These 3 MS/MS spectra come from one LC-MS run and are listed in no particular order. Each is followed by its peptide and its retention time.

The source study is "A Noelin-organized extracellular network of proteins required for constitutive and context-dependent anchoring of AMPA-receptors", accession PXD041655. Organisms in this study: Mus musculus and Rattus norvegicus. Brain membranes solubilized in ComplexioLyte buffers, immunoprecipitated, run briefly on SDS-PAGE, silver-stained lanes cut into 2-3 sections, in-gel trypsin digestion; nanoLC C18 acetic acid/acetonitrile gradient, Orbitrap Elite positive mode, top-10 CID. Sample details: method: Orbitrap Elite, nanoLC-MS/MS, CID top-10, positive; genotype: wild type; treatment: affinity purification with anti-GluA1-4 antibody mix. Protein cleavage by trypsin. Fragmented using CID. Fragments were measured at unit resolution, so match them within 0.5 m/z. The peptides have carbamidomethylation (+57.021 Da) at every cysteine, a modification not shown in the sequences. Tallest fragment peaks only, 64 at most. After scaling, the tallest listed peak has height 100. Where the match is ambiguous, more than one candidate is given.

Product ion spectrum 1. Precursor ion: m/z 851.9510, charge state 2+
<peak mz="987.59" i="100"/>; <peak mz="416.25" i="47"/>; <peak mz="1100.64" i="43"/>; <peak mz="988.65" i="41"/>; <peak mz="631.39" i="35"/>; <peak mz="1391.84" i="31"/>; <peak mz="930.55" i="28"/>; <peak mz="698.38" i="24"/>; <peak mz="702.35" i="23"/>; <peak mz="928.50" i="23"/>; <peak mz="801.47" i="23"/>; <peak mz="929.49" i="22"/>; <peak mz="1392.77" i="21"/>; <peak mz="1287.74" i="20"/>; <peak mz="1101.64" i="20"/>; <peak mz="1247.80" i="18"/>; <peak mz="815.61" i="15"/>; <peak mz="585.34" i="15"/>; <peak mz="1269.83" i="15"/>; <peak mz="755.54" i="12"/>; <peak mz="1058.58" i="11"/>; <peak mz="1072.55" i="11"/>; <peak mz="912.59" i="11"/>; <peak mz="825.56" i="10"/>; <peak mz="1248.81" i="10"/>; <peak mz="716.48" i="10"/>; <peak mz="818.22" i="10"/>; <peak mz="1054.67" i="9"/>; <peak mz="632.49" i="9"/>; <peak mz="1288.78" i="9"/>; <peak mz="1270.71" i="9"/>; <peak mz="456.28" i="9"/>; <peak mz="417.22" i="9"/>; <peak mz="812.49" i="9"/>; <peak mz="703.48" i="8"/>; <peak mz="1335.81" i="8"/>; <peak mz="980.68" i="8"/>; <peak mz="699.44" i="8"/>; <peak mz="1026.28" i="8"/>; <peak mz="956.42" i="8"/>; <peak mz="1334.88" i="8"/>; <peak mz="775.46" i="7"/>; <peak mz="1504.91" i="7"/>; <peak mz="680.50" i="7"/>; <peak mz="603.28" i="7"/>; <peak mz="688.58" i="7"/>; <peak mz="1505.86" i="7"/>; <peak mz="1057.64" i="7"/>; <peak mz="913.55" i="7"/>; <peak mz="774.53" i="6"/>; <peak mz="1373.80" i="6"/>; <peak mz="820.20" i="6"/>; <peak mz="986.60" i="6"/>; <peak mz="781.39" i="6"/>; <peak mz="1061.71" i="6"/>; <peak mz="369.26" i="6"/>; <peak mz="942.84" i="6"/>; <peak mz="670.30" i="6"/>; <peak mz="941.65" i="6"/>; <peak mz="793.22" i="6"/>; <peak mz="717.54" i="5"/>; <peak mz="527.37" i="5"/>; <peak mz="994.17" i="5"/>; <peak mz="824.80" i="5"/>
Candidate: TPIGSFLGS[Formyl]LASQPATK - 90%
Ions assigned:
<peak mz="987.59" i="100"/> (y10); <peak mz="416.25" i="47"/> (y4); <peak mz="1100.64" i="43"/> (y11); <peak mz="988.65" i="41"/> (y10 isotope); <peak mz="631.39" i="35"/> (y6); <peak mz="1391.84" i="31"/> (y14); <peak mz="930.55" i="28"/> (y9); <peak mz="698.38" i="24"/> (b7-H2O); <peak mz="702.35" i="23"/> (y7); <peak mz="928.50" i="23"/> (none); <peak mz="801.47" i="23"/> (y16++); <peak mz="929.49" i="22"/> (none); <peak mz="1392.77" i="21"/> (y14 isotope); <peak mz="1287.74" i="20"/> (b13); <peak mz="1101.64" i="20"/> (y11 isotope); <peak mz="1247.80" i="18"/> (y12); <peak mz="815.61" i="15"/> (y8); <peak mz="585.34" i="15"/> (b6-H2O); <peak mz="1269.83" i="15"/> (b13-H2O); <peak mz="755.54" i="12"/> (b8-H2O); <peak mz="1058.58" i="11"/> (none); <peak mz="1072.55" i="11"/> (b11); <peak mz="912.59" i="11"/> (y9-H2O); <peak mz="825.56" i="10"/> (none); <peak mz="1248.81" i="10"/> (y12 isotope); <peak mz="716.48" i="10"/> (b7); <peak mz="818.22" i="10"/> (none); <peak mz="1054.67" i="9"/> (b11-H2O); <peak mz="632.49" i="9"/> (y6 isotope); <peak mz="1288.78" i="9"/> (b13 isotope); <peak mz="1270.71" i="9"/> (none); <peak mz="456.28" i="9"/> (b5); <peak mz="417.22" i="9"/> (y4 isotope); <peak mz="812.49" i="9"/> (none); <peak mz="703.48" i="8"/> (y7 isotope); <peak mz="1335.81" i="8"/> (none); <peak mz="980.68" i="8"/> (none); <peak mz="699.44" i="8"/> (b7-H2O isotope); <peak mz="1026.28" i="8"/> (none); <peak mz="956.42" i="8"/> (none); <peak mz="1334.88" i="8"/> (y13); <peak mz="775.46" i="7"/> (none); <peak mz="1504.91" i="7"/> (y15); <peak mz="680.50" i="7"/> (none); <peak mz="603.28" i="7"/> (b6); <peak mz="688.58" i="7"/> (a7); <peak mz="1505.86" i="7"/> (y15 isotope); <peak mz="1057.64" i="7"/> (none); <peak mz="913.55" i="7"/> (none); <peak mz="774.53" i="6"/> (none); <peak mz="1373.80" i="6"/> (y14-H2O); <peak mz="820.20" i="6"/> (none); <peak mz="986.60" i="6"/> (none); <peak mz="781.39" i="6"/> (none); <peak mz="1061.71" i="6"/> (none); <peak mz="369.26" i="6"/> (b4); <peak mz="942.84" i="6"/> (none); <peak mz="670.30" i="6"/> (none); <peak mz="941.65" i="6"/> (none); <peak mz="793.22" i="6"/> (none); <peak mz="717.54" i="5"/> (b7 isotope); <peak mz="527.37" i="5"/> (y5-NH3); <peak mz="994.17" i="5"/> (none); <peak mz="824.80" i="5"/> (none)
tR = 70.7 min

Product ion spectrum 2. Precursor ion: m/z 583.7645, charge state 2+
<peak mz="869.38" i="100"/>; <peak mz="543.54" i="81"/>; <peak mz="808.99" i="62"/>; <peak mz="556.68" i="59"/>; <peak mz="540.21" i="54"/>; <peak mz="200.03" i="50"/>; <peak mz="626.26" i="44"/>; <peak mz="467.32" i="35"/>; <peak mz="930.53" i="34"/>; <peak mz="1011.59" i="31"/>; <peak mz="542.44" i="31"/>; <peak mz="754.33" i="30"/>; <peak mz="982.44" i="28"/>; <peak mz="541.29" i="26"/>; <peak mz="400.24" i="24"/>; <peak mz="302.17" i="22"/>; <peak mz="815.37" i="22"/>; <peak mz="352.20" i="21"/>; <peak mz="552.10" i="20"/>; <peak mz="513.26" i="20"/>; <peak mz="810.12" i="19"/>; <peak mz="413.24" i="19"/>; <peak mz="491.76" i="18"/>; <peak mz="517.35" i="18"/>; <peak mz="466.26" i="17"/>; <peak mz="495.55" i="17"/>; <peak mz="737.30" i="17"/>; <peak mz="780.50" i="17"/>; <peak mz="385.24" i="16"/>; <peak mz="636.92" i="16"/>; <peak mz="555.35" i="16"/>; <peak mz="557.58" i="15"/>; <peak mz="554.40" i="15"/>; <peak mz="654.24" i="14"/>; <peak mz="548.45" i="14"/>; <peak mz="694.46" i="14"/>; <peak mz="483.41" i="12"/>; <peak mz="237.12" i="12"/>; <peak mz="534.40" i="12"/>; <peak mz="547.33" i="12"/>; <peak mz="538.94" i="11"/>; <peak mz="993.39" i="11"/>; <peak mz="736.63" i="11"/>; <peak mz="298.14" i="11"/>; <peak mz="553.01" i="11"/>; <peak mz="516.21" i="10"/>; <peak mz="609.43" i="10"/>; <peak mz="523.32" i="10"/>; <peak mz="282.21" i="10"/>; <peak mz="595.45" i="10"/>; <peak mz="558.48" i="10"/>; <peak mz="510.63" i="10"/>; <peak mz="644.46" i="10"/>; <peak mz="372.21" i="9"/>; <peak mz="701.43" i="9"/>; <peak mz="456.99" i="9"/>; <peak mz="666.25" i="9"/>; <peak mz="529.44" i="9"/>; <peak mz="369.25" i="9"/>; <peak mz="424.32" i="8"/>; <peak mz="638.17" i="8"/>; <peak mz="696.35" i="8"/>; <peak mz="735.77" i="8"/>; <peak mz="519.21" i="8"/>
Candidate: SPIDQCNPVH - 99%
Ions assigned:
<peak mz="869.38" i="100"/> (y7); <peak mz="543.54" i="81"/> (none); <peak mz="808.99" i="62"/> (none); <peak mz="556.68" i="59"/> (none); <peak mz="540.21" i="54"/> (y9++); <peak mz="200.03" i="50"/> (none); <peak mz="626.26" i="44"/> (y5); <peak mz="467.32" i="35"/> (none); <peak mz="930.53" i="34"/> (none); <peak mz="1011.59" i="31"/> (b9); <peak mz="542.44" i="31"/> (none); <peak mz="754.33" i="30"/> (y6); <peak mz="982.44" i="28"/> (y8); <peak mz="541.29" i="26"/> (none); <peak mz="400.24" i="24"/> (none); <peak mz="302.17" i="22"/> (none); <peak mz="815.37" i="22"/> (b7); <peak mz="352.20" i="21"/> (y3); <peak mz="552.10" i="20"/> (none); <peak mz="513.26" i="20"/> (none); <peak mz="810.12" i="19"/> (none); <peak mz="413.24" i="19"/> (b4); <peak mz="491.76" i="18"/> (y8++); <peak mz="517.35" i="18"/> (none); <peak mz="466.26" i="17"/> (y4); <peak mz="495.55" i="17"/> (none); <peak mz="737.30" i="17"/> (y6-NH3); <peak mz="780.50" i="17"/> (none); <peak mz="385.24" i="16"/> (a4); <peak mz="636.92" i="16"/> (none); <peak mz="555.35" i="16"/> (none); <peak mz="557.58" i="15"/> (none); <peak mz="554.40" i="15"/> (none); <peak mz="654.24" i="14"/> (none); <peak mz="548.45" i="14"/> (none); <peak mz="694.46" i="14"/> (none); <peak mz="483.41" i="12"/> (none); <peak mz="237.12" i="12"/> (y2-H2O); <peak mz="534.40" i="12"/> (none); <peak mz="547.33" i="12"/> (none); <peak mz="538.94" i="11"/> (none); <peak mz="993.39" i="11"/> (b9-H2O); <peak mz="736.63" i="11"/> (none); <peak mz="298.14" i="11"/> (b3); <peak mz="553.01" i="11"/> (none); <peak mz="516.21" i="10"/> (none); <peak mz="609.43" i="10"/> (none); <peak mz="523.32" i="10"/> (b5-H2O); <peak mz="282.21" i="10"/> (none); <peak mz="595.45" i="10"/> (none); <peak mz="558.48" i="10"/> (none); <peak mz="510.63" i="10"/> (none); <peak mz="644.46" i="10"/> (none); <peak mz="372.21" i="9"/> (none); <peak mz="701.43" i="9"/> (b6); <peak mz="456.99" i="9"/> (none); <peak mz="666.25" i="9"/> (none); <peak mz="529.44" i="9"/> (none); <peak mz="369.25" i="9"/> (none); <peak mz="424.32" i="8"/> (none); <peak mz="638.17" i="8"/> (none); <peak mz="696.35" i="8"/> (none); <peak mz="735.77" i="8"/> (none); <peak mz="519.21" i="8"/> (none)
tR = 30.1 min

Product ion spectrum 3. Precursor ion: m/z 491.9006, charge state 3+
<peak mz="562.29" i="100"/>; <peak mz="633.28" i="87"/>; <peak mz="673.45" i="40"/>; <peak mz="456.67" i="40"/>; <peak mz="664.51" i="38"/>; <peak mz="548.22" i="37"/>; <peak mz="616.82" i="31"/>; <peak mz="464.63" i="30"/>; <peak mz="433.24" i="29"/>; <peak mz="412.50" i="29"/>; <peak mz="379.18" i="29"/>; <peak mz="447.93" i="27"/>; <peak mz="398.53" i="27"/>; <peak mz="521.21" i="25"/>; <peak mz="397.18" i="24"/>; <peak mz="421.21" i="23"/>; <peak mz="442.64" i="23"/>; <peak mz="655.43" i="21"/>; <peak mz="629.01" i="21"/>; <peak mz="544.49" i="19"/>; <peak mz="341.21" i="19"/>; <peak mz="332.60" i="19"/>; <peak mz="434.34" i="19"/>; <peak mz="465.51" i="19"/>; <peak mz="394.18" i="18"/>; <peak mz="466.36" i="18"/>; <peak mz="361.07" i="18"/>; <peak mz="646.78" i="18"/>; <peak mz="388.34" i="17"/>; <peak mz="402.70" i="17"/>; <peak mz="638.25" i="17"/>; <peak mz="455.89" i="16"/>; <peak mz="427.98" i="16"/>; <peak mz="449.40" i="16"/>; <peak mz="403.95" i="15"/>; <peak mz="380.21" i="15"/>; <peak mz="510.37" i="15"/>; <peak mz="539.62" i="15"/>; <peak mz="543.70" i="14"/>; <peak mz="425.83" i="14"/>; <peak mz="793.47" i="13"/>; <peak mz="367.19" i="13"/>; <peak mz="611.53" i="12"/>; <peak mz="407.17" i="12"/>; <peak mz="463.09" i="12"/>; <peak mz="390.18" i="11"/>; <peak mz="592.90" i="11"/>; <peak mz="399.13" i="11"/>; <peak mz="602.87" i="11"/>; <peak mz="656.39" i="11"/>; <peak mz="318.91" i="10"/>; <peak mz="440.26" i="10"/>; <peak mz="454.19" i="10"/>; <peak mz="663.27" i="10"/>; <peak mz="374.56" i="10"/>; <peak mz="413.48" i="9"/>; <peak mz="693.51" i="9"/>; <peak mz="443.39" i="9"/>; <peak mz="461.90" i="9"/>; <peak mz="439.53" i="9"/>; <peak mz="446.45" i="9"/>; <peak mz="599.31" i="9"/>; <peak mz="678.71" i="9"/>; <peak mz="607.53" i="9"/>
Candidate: KIHMGNCAENTAK - 99%
Ions assigned:
<peak mz="562.29" i="100"/> (y5); <peak mz="633.28" i="87"/> (y6); <peak mz="673.45" i="40"/> (y12++); <peak mz="456.67" i="40"/> (b8++); <peak mz="664.51" i="38"/> (b12++); <peak mz="548.22" i="37"/> (y10++); <peak mz="616.82" i="31"/> (y11++); <peak mz="464.63" i="30"/> (none); <peak mz="433.24" i="29"/> (y4); <peak mz="412.50" i="29"/> (none); <peak mz="379.18" i="29"/> (b3); <peak mz="447.93" i="27"/> (none); <peak mz="398.53" i="27"/> (none); <peak mz="521.21" i="25"/> (b9++); <peak mz="397.18" i="24"/> (y7++); <peak mz="421.21" i="23"/> (b7++); <peak mz="442.64" i="23"/> (none); <peak mz="655.43" i="21"/> (none); <peak mz="629.01" i="21"/> (b11++); <peak mz="544.49" i="19"/> (none); <peak mz="341.21" i="19"/> (b6++); <peak mz="332.60" i="19"/> (none); <peak mz="434.34" i="19"/> (none); <peak mz="465.51" i="19"/> (none); <peak mz="394.18" i="18"/> (none); <peak mz="466.36" i="18"/> (none); <peak mz="361.07" i="18"/> (none); <peak mz="646.78" i="18"/> (none); <peak mz="388.34" i="17"/> (none); <peak mz="402.70" i="17"/> (none); <peak mz="638.25" i="17"/> (none); <peak mz="455.89" i="16"/> (none); <peak mz="427.98" i="16"/> (none); <peak mz="449.40" i="16"/> (none); <peak mz="403.95" i="15"/> (none); <peak mz="380.21" i="15"/> (none); <peak mz="510.37" i="15"/> (b4); <peak mz="539.62" i="15"/> (none); <peak mz="543.70" i="14"/> (none); <peak mz="425.83" i="14"/> (none); <peak mz="793.47" i="13"/> (y7); <peak mz="367.19" i="13"/> (none); <peak mz="611.53" i="12"/> (none); <peak mz="407.17" i="12"/> (none); <peak mz="463.09" i="12"/> (none); <peak mz="390.18" i="11"/> (none); <peak mz="592.90" i="11"/> (none); <peak mz="399.13" i="11"/> (none); <peak mz="602.87" i="11"/> (none); <peak mz="656.39" i="11"/> (none); <peak mz="318.91" i="10"/> (none); <peak mz="440.26" i="10"/> (none); <peak mz="454.19" i="10"/> (y8++); <peak mz="663.27" i="10"/> (none); <peak mz="374.56" i="10"/> (none); <peak mz="413.48" i="9"/> (none); <peak mz="693.51" i="9"/> (none); <peak mz="443.39" i="9"/> (none); <peak mz="461.90" i="9"/> (none); <peak mz="439.53" i="9"/> (none); <peak mz="446.45" i="9"/> (none); <peak mz="599.31" i="9"/> (none); <peak mz="678.71" i="9"/> (none); <peak mz="607.53" i="9"/> (none)
tR = 16.4 min